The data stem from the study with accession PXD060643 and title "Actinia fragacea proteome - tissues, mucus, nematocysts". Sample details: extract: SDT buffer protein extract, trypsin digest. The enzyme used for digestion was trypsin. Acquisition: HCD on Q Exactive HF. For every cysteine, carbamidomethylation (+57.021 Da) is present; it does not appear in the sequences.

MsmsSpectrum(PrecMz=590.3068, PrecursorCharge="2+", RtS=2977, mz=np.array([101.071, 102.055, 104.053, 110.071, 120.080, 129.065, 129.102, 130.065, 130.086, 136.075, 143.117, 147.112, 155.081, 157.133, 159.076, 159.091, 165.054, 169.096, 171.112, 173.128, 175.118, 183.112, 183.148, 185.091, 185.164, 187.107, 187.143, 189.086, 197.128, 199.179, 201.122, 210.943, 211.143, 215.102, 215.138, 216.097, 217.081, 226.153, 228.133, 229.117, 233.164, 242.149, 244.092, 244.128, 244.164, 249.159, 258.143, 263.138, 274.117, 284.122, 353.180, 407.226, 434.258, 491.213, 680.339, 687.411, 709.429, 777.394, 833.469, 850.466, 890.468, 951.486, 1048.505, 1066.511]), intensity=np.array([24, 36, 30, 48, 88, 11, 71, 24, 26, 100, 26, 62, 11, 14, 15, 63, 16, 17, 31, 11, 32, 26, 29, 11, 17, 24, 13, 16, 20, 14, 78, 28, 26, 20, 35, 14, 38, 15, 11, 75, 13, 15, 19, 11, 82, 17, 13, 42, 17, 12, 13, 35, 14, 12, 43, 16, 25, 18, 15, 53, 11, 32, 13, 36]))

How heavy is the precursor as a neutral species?
That works out to 1178.599 Da: (m/z − 1.00728) × 2.

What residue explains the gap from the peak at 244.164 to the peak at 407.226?
The interval measures 163.062 and matches tyrosine (Y), residue mass 163.063.

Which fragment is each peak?
136.075: imm Y; 244.164: y2; 201.122: a2; 229.117: b2; 129.102: y1-H2O; 159.091: imm W; 147.112: y1; 680.339: y5; 1066.511: y9; 407.226: y3; 951.486: y8; 130.086: y1-NH3; 226.153: y2-H2O; 1048.505: y9-H2O; 258.143: int GIS

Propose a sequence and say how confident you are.
1. IDTGISWYPK, secure

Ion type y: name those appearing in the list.
y1, y2, y3, y5, y8 and y9.

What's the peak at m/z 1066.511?
The signal at m/z 1066.511 corresponds to y9, namely the last 9 residues (DTGISWYPK), charge 1+.

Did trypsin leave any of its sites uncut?
There are none.

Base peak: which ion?
That's imm Y at m/z 136.075, in other words the immonium ion of tyrosine.